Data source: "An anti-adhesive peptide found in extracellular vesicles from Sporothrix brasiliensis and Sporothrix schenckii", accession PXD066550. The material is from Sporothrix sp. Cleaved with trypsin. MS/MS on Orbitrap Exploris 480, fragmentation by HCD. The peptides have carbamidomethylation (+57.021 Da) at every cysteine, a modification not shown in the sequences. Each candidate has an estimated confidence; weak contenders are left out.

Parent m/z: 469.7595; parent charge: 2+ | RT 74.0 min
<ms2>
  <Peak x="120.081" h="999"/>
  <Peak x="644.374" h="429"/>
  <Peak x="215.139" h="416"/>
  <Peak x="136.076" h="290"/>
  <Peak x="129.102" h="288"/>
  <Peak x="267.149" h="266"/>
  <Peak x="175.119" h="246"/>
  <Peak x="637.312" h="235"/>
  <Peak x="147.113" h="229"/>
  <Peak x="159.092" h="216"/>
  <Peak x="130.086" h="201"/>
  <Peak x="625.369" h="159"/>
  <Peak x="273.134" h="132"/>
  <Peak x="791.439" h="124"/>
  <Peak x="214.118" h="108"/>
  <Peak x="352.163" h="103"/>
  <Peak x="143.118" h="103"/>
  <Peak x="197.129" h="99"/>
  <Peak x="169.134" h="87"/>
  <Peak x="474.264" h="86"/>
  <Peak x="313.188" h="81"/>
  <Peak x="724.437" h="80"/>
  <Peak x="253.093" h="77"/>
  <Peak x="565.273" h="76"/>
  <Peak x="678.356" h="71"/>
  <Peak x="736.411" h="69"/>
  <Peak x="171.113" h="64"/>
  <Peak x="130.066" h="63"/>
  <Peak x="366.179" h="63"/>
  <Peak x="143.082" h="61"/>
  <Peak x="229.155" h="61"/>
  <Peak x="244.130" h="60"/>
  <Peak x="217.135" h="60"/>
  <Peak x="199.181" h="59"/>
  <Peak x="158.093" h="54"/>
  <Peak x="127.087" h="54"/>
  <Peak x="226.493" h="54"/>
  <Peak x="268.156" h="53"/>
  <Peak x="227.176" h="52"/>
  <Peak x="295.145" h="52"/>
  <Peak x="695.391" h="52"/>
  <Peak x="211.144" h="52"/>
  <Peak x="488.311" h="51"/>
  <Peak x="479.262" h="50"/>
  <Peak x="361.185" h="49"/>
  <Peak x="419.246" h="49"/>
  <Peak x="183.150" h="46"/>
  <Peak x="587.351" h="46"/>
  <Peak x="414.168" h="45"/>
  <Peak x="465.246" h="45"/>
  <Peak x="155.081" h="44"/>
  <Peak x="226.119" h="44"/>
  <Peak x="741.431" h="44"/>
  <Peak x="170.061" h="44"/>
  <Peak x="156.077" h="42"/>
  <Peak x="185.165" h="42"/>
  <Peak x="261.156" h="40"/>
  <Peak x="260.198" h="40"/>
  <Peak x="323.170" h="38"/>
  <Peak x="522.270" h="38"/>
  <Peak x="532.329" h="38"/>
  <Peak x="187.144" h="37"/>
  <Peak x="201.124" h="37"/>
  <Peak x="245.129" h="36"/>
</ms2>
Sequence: FFGLIGER [0.99]
Modifications: none | Molecular formula: C45H67N11O11 | Monoisotopic mass: 937.5022 Da | Mass error: +2.4 ppm | Explained intensity: 35% | Bond coverage: 6 of 7 | Order taken from the database: G6-E7
Peak identities: immonium F = 120.081, y1-NH3 = 158.093, y1 = 175.119, a2 = 267.149, b2 = 295.145, b3 = 352.163, y3 = 361.185, b4 = 465.246, y4 = 474.264, y5 = 587.351, y6 = 644.374, y7 = 791.439